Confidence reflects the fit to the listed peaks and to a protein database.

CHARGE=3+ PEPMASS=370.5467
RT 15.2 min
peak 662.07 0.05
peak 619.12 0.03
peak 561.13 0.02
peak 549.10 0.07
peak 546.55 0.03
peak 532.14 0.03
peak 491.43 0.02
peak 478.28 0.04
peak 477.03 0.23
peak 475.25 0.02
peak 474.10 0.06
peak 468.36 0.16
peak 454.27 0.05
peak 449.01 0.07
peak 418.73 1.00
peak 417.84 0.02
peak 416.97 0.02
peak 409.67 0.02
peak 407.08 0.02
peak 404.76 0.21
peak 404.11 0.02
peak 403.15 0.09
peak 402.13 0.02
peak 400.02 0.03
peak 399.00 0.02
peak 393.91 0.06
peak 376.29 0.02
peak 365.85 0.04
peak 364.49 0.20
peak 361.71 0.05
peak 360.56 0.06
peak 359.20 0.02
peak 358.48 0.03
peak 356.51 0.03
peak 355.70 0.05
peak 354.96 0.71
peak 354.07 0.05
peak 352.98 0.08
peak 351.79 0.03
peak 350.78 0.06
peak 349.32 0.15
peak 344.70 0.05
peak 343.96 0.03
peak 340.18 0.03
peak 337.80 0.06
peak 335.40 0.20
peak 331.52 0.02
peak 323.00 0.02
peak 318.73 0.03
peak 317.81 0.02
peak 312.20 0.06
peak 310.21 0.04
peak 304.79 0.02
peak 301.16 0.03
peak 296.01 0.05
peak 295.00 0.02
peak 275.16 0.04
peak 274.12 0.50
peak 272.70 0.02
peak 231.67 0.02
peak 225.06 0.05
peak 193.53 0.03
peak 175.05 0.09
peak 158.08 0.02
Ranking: {"(+229.16)-RYSAEVR": "firm, 98%"}
Modifications: a TMT 6/10/11-plex tag on the N-terminus | Theoretical neutral mass: 1108.6192 Da | Error: -0.8 ppm | Share of listed intensity explained: 40% | Protein: Capping protein inhibiting regulator of actin like (Cracdl, E9Q3M9) | Position in protein: 916-922 | Neutral mass: 1108.618 Da
Peak assignments: y1 = 175.05, y2 = 274.12, y3 = 403.15, y4 = 474.10, b5^2 = 418.73, b6^2 = 468.36, precursor-H2O^3 = 364.49, y3 13C = 404.11, y4 13C = 475.25

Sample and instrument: organism=Mus musculus. enzyme=trypsin. Fragmentation by CID. Low-resolution MS/MS; allow 0.5 m/z on fragment masses.